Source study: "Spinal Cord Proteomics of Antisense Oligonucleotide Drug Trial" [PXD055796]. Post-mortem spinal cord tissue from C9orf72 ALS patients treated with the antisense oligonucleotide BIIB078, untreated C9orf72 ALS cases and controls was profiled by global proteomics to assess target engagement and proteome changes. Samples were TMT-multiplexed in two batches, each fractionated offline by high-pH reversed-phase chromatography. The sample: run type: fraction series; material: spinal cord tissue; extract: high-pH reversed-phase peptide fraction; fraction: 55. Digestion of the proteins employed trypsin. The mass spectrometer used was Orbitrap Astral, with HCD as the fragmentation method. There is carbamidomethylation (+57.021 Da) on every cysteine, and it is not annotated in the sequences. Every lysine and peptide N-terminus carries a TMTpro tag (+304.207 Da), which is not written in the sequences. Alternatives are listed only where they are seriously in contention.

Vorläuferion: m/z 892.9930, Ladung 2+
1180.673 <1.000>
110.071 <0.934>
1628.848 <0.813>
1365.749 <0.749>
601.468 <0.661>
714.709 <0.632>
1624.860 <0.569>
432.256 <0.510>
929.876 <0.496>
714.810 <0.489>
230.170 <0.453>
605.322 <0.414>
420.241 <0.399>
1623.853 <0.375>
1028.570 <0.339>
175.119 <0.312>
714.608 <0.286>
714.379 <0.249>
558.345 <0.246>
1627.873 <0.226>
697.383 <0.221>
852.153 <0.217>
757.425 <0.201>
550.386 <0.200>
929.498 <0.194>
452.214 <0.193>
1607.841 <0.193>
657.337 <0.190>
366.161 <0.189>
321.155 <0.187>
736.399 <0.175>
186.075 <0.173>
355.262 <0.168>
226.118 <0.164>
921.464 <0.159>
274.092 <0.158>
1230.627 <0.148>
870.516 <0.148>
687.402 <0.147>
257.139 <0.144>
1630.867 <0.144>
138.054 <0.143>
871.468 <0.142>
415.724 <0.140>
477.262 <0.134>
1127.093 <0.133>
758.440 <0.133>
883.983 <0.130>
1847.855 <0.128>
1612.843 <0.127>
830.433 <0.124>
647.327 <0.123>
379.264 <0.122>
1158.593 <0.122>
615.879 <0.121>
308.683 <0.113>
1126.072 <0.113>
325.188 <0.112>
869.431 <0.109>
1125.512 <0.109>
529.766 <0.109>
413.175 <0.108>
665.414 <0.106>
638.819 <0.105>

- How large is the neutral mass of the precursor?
  It is 1783.971 Da, since (m/z − 1.00728) × 2 gives that value.

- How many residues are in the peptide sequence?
  The peptide has 14 residues.

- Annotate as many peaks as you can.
  y1 +R at 175.119, y4 +GSL at 432.256, y7 +PVE at 757.425, y11 at 1180.673, y13 +GQ at 1365.749, b1 +D at 420.241, b2 +G at 477.262, b3 +Q at 605.322, b5 +PQ at 830.433, b6 +V at 929.498, b7 +V at 1028.570, p-H2O++ at 883.983, int. PQV at 325.188

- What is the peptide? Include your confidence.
  DGQPQVVPVEGSLR - almost certain

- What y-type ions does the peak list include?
  y1, y4, y7, y11 and y13.

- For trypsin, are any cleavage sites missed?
  None.

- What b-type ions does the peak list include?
  b1, b2, b3, b5, b6 and b7.

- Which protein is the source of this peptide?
  Tenascin-X (TNXB, P22105), residues 1814 to 1827.